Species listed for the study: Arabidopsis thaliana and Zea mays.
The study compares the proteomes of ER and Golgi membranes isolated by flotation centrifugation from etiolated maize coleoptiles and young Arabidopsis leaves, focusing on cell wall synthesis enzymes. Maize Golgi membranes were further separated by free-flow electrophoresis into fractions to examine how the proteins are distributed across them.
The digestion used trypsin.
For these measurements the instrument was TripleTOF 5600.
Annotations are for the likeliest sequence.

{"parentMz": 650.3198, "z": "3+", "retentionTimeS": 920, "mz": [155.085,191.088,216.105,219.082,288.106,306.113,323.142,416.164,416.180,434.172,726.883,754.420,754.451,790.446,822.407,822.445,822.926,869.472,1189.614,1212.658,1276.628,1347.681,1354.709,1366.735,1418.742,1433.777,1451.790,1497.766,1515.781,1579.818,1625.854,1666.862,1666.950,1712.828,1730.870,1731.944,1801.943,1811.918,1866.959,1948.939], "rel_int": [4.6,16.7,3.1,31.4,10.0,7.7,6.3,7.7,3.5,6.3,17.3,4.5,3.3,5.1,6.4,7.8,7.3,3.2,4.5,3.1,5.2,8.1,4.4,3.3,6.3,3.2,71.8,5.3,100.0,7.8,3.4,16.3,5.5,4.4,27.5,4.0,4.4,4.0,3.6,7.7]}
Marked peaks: 1189.614 is y11, 1276.628 is y12, 1347.681 is y13, 1418.742 is y14, 1515.781 is y15, 822.407 is y16++, 1730.870 is y17, 1801.943 is y18, 219.082 is b2, 306.113 is b3, 434.172 is b4, 754.420 is y7-CH4SO, 1212.658 is y12-CH4SO, 1354.709 is y14-CH4SO, 1451.790 is y15-CH4SO, 1497.766 is y15-H2O, 1579.818 is y16-CH4SO, 1625.854 is y16-H2O, 1666.862 is y17-CH4SO, 1712.828 is y17-H2O, 155.085 is b2-CH4SO, 288.106 is b3-H2O, 416.164 is b4-H2O, 191.088 is a2, 1948.939 is prec
Ranking:
* M[Oxidation]ASQPAASGASRPATVQM[Oxidation]R, probability 90%
Molecular formula: C77H133N27O28S2; Calculated monoisotopic mass: 1947.9255 Da; Intensity explained: 82%; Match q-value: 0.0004; Order taken from the database: G9-R19